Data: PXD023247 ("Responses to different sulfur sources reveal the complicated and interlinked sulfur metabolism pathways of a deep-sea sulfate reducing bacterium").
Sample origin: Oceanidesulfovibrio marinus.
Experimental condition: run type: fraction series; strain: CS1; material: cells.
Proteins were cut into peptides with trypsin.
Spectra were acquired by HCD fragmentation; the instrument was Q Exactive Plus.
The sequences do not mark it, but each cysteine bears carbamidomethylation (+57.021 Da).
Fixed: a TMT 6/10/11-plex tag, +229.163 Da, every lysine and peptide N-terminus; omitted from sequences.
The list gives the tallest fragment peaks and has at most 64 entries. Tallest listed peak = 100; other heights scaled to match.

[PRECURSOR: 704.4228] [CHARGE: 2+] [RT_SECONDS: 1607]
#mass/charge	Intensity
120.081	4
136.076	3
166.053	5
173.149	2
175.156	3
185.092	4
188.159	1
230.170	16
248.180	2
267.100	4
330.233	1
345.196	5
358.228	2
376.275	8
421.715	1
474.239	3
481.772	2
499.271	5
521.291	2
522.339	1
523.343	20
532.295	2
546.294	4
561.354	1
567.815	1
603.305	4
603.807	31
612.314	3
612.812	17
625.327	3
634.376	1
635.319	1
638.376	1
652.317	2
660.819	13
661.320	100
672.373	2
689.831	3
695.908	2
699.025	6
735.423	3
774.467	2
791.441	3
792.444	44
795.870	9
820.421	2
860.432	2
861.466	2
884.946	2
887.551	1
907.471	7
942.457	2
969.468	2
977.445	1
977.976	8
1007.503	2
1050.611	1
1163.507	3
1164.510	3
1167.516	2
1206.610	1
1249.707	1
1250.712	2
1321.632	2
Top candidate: QYLGGVNAK
Match probability: 0.60
Competing matches: none found
Observed mass: 1406.831 Da
Fragment annotation: 230.170 -> whole tag, 376.275 -> y(1), 136.076 -> immonium Y, 358.228 -> b(1), 695.908 -> prec-NH3^2+, 774.467 -> y(6), 521.291 -> b(2), 330.233 -> a(1), 1050.611 -> y(8), 634.376 -> b(3), 561.354 -> y(3), 887.551 -> y(7)